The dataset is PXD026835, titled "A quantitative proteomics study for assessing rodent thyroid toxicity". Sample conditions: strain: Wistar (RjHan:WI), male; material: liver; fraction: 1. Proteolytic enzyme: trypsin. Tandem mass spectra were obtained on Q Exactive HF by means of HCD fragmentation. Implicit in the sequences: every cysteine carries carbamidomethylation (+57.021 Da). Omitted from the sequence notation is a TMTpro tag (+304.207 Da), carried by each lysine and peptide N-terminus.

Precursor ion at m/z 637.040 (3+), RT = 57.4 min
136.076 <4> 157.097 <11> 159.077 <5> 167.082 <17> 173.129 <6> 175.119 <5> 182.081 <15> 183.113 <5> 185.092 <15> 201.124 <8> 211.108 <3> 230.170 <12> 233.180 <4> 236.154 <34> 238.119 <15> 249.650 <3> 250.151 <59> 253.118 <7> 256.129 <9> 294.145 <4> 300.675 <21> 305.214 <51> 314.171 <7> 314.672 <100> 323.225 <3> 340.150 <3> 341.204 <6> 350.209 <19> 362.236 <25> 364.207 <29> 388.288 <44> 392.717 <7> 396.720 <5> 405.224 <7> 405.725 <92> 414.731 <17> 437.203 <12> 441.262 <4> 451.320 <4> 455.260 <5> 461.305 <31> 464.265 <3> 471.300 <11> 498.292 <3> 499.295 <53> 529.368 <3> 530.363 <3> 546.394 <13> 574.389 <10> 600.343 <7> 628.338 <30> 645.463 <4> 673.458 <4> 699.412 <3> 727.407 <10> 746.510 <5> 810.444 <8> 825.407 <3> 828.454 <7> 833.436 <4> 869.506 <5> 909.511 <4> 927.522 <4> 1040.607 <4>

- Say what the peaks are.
    182.081 y1
  253.118 y2
  340.150 y3
  437.203 y4
  869.506 y5
  362.236 b1
  499.295 b2
  250.151 b2++
  628.338 b3
  314.672 b3++
  727.407 b4
  364.207 b4++
  828.454 b5
  414.731 b5++
  927.522 b6
  464.265 b6++
  1040.607 b7
  810.444 b5-H2O
  405.725 b5-H2O++
  909.511 b6-H2O
  455.260 b6-H2O++
  471.300 a2
  600.343 a3
  699.412 a4
  157.097 internal PS-CO
  159.077 internal SA
  167.082 internal PS-H2O
  173.129 internal VT-CO
  183.113 internal VT-H2O
  185.092 internal PS
  201.124 internal VT
  238.119 internal PSA-H2O
  256.129 internal PSA
  530.363 internal KP
  546.394 internal LK
  645.463 internal VLK
  746.510 internal TVLK
  136.076 Y immonium
  305.214 intact tag

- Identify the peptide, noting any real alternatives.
  - GHEVTVLKPSAY	0.99